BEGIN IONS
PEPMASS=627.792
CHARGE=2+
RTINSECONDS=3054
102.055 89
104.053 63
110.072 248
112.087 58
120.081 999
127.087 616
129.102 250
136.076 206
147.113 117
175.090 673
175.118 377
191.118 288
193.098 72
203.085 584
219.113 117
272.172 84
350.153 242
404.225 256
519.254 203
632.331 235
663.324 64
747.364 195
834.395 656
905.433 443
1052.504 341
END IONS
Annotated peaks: 104.05 imm(M) | 112.09 imm(R-17) | 120.08 imm(F) | 175.09 a2 | 175.12 y1 | 191.12 int(FA-28) | 203.09 b2 | 219.11 int(FA) | 350.15 b3 | 404.23 y4 | 519.25 y5 | 632.33 y6 | 747.36 y7 | 834.40 y8 | 905.43 y9 | 1052.50 y10
Candidate: AMFASDLDAASR (secure, 99%)
Formula: C52H83N15O19S
Calculated monoisotopic mass: 1253.5710 Da
Intensity explained: 77%
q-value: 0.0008
Measured neutral mass: 1253.569 Da
Residues the ladder does not order: A1-M2, A9-S11

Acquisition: The sample was taken from Microbacterium sp. Proteins were digested with trypsin. Spectra from Q Exactive HF.